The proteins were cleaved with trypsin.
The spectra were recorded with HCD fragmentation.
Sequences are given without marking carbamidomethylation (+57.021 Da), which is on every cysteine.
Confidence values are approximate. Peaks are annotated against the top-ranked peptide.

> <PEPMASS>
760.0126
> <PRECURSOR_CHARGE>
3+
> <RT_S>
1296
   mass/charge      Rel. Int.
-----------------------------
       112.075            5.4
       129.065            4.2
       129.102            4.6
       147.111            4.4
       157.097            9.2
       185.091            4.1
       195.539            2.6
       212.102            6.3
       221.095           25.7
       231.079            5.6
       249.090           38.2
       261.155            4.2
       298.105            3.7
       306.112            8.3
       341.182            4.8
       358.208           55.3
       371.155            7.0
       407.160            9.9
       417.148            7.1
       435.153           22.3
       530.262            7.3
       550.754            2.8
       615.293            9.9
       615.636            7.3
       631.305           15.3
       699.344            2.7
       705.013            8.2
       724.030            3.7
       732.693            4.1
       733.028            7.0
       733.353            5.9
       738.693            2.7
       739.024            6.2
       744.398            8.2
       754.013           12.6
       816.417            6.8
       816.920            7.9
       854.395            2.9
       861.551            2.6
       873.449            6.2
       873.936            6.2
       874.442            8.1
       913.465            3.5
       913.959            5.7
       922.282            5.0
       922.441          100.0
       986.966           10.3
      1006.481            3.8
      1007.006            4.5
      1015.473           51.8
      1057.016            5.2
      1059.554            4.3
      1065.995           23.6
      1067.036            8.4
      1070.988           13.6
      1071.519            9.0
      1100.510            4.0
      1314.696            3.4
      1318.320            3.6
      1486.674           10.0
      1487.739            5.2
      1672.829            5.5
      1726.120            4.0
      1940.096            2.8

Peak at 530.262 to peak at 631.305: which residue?
The match is threonine (T): gap 101.043, residue mass 101.048.

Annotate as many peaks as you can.
147.111 is y1 +K | 261.155 is y2 +N | 358.208 is y3 +P | 530.262 is y5 +GD | 631.305 is y6 +T | 922.441 is y17^2+ | 986.966 is y18^2+ +E | 1015.473 is y19^2+ +G | 1065.995 is y20^2+ +T | 249.090 is b2 +M(ox)T | 306.112 is b3 +G | 435.153 is b4 +E | 129.102 is y1-H2O | 341.182 is y3-NH3 | 185.091 is b2-CH4SO | 231.079 is b2-H2O | 371.155 is b4-CH4SO | 417.148 is b4-H2O | 221.095 is a2 | 407.160 is a4 | 754.013 is p-H2O^3+ | 212.102 is internal PN

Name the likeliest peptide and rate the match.
M(ox)TGEPDNNRSTSVELTGDPNK, 99%

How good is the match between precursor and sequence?
Since the calculated m/z is 760.0132, the error works out to -0.9 ppm.

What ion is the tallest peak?
m/z: 922.441 | Ion: y17^2+ | Description: the last 17 residues (PDNNRSTSVELTGDPNK), charge 2+